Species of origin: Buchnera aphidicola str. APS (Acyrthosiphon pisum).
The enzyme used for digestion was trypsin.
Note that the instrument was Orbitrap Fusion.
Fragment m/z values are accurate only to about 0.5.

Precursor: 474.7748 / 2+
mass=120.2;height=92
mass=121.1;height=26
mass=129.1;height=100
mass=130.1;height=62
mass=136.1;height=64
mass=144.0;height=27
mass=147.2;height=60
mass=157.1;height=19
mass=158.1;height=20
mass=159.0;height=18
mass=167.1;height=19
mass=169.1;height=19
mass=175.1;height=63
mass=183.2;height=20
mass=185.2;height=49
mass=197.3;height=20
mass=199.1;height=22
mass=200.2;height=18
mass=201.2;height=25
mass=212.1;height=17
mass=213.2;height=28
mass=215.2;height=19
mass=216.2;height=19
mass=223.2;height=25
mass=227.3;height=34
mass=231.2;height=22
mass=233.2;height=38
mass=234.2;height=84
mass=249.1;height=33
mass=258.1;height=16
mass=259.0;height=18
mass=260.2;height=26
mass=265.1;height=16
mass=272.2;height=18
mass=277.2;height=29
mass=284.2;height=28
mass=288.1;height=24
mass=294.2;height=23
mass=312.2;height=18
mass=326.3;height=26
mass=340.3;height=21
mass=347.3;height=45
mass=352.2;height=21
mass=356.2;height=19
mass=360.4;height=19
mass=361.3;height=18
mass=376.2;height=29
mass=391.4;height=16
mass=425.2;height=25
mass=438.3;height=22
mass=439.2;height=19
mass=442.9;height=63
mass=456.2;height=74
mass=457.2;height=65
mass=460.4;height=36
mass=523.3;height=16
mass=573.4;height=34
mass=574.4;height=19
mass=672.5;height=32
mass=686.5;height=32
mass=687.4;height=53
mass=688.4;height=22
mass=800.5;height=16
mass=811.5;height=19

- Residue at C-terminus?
  Lysine (K)

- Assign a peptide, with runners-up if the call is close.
  M(ox)EVILLSK, very high, 99%

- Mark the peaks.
  120.2: a1
129.1: y1-H2O
147.2: y1
234.2: y2
249.1: a2
259.0: b2-H2O
277.2: b2
347.3: y3
376.2: b3
460.4: y4
573.4: y5
672.5: y6

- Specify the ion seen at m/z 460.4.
  m/z 460.4 = y4; the last 4 residues (LLSK), charge 1+.

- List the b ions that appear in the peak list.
  b2 and b3.

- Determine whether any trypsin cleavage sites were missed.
  Missed cleavages: none.

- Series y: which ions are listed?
  y1, y2, y3, y4, y5 and y6.